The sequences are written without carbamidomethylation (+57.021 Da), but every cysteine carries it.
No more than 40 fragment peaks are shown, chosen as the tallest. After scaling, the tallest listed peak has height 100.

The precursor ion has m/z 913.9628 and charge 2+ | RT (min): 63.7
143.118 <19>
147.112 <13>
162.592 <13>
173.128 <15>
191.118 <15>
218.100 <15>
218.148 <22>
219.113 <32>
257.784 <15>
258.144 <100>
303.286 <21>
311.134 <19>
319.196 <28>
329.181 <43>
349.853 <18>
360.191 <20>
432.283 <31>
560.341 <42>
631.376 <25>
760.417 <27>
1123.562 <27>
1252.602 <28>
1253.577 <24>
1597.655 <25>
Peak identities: 147.112 is y1 | 218.148 is y2 | 319.196 is y3 | 432.283 is y4 | 560.341 is y6 | 631.376 is y7 | 760.417 is y8 | 1123.562 is y11 | 1252.602 is y12 | 258.144 is b3 | 329.181 is b4 | 191.118 is internal-AF-CO | 219.113 is internal-AF
Best match: SGIAFVEYEAEAGAITAK - very strong, 99%
Formula: C82H127N19O28; Theoretical neutral mass: 1825.9098 Da; Bond coverage: 11 of 17; From protein: U2 small nuclear ribonucleoprotein B (MMYC01_205233, A0A175W0A2); Residues: 209-226; Observed mass: 1825.911 Da; Stretches of unproven order: S1-I3, F5-V6, Y8-A10, G13-A14

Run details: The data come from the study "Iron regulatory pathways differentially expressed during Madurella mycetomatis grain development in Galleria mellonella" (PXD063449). The sample derives from Madurella mycetomatis. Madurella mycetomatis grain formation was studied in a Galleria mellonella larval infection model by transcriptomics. The sample: strain: MM55; material: mycelia; treatment: iron limitation; time: 7 days; medium: iron-deplete yeast nitrogen base with glucose and glutamine, pH 6.5; extract: SDS lysate, FASP tryptic digest. Digestion enzyme: trypsin. Fragmentation was carried out by HCD, with Q Exactive as the instrument.